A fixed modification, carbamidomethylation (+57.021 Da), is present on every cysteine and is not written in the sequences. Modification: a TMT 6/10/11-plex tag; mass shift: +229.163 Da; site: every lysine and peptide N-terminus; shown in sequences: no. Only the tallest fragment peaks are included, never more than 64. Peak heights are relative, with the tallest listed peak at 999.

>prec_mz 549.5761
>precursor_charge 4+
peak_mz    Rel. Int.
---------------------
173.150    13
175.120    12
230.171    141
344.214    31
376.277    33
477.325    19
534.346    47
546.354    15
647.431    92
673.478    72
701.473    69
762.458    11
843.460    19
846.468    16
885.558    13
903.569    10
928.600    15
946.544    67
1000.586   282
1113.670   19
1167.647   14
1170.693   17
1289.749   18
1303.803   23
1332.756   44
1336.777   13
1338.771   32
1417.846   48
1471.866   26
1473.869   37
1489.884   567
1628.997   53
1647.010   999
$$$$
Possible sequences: {"RPAVVYIGSAGKPHER": "tentative, 60%", "NFLTSLVAGLSTERTK": "speculative, 20%"}
More than one peptide fits the precursor and some of the fragments.
Measured neutral mass: 2194.275 Da
Peak annotations under the best match: 175.120 [y1+] | 1167.647 [y9+] | 230.171 [cleaved tag]

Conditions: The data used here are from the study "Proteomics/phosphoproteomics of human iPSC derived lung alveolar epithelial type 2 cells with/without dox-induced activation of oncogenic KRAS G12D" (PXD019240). Source species: Homo sapiens. Experimental condition: strain: iPSC line with NKX2-1 GFP and SFTPC tdTomato reporters; material: iPSC-derived alveolar epithelial type 2 cells; genotype: doxycycline-inducible KRAS G12D in AAVS1; extract: whole proteome; tmt mix: doxycycline vs vehicle. Digestion enzyme: trypsin. The peptides were measured on Q Exactive HF-X. These are deconvoluted peaks, so an ion of higher charge, the precursor included, can appear at its 1+ m/z.